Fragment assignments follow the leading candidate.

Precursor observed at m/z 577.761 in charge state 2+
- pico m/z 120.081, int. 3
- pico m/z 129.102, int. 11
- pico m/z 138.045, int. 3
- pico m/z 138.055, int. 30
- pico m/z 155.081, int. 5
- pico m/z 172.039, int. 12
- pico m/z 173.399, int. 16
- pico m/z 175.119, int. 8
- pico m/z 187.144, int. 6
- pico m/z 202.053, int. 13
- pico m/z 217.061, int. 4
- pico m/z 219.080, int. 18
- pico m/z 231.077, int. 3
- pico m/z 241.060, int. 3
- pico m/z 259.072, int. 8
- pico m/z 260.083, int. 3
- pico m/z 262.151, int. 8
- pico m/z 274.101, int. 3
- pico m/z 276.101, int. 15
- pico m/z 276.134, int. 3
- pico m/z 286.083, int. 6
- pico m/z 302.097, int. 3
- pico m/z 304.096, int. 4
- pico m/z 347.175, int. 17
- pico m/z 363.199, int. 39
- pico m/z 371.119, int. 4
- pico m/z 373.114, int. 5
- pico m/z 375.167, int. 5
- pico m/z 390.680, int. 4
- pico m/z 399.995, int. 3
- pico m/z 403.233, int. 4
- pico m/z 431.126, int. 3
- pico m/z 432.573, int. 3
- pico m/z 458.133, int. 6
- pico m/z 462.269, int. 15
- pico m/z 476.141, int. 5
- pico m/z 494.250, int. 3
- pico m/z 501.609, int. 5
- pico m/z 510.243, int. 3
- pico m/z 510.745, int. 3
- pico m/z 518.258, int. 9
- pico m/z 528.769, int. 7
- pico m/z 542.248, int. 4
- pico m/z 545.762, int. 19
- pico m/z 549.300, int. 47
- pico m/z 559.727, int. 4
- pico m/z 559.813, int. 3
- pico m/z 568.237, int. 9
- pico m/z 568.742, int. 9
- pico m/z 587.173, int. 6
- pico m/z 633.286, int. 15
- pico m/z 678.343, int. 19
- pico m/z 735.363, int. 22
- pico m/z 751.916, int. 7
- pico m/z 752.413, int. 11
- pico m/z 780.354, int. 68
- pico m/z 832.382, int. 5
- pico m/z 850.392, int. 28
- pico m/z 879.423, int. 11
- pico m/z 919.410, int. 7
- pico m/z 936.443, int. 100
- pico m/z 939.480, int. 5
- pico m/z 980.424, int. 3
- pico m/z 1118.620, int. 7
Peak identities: immonium F (120.081), b2-CH4SO (155.081), y1 (175.119), b2 (219.080), b3 (276.101), a4 (347.175), b4 (375.167), y6++ (390.680), y3 (403.233), y9-CH4SO++ (510.243), y9-CH4SO++ iso1 (510.745), y4 (518.258), y9++ (542.248), p-CH4SO++ (545.762), y5 (633.286), y6 (780.354), y7 (879.423), y8-NH3 (919.410), y8 (936.443)
Ranking: {"AM(ox)GVFDDVER": "very strong"}
PTMs: oxidation on M2; Monoisotopic mass: 1153.5074 Da; Precursor neutral mass: 1153.507 Da; Termini: one end was not made by the enzyme; Residues the ladder does not order: V8-E9

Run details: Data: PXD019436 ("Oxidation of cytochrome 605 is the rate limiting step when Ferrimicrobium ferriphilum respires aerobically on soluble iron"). Sample species: Ferrimicrobium acidiphilum DSM 19497. Sample conditions: run type: fraction series; strain: DSM 19497; material: cells; fraction: basic reverse phase fraction 03. Proteolysis was carried out with trypsin. Tandem mass spectra were obtained on Orbitrap Fusion by means of HCD fragmentation.